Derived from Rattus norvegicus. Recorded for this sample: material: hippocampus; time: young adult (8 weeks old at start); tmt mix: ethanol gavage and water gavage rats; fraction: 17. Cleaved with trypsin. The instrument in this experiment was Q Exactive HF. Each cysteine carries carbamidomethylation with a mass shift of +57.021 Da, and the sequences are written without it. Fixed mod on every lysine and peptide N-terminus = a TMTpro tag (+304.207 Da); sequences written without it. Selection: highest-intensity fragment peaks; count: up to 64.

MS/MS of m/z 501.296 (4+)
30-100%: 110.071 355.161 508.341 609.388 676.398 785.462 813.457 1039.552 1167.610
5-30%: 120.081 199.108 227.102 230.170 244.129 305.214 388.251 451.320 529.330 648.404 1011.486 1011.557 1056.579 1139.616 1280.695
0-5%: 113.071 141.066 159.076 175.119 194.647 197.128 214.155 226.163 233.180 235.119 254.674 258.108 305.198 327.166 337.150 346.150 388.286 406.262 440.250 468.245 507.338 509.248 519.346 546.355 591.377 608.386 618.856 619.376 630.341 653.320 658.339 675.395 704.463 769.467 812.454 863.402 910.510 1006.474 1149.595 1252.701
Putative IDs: unassigned
Measured neutral mass: 2001.155 Da